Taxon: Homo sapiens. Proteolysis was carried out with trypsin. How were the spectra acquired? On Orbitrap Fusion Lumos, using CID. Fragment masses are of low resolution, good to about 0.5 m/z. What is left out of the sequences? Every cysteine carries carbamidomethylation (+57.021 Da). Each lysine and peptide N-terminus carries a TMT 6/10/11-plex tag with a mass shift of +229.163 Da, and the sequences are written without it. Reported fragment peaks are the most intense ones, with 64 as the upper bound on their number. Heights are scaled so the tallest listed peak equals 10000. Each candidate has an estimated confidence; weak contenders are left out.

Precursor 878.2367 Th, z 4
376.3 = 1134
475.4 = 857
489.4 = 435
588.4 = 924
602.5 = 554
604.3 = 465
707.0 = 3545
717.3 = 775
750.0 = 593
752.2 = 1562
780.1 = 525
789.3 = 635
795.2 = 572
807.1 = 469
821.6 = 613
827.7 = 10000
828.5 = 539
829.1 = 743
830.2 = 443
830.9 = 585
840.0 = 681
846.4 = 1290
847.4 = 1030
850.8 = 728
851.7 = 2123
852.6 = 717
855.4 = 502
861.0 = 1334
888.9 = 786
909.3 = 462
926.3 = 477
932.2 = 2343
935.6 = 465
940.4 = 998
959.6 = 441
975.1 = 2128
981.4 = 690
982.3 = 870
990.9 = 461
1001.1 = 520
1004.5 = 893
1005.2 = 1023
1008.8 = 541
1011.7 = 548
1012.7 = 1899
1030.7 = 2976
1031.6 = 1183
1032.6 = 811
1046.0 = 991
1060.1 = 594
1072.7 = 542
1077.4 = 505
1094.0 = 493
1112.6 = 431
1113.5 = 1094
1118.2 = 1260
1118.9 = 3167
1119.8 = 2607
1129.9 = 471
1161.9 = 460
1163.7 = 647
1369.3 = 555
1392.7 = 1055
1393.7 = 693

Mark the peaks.
376.3: y1
475.4: y2
588.4: y3
846.4: y5
959.6: y6
1030.7: y7
752.2: y9²⁺
707.0: y12³⁺
604.3: b4
1392.7: b11
1004.5: b14²⁺
932.2: b19³⁺
975.1: b20³⁺
1046.0: b22³⁺
1031.6: y7 isotope
1393.7: b11 isotope

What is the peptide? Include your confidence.
GMGEAVQEFVDKEEKDAIEELVK
Match confidence: high
Alternative assignments: nothing close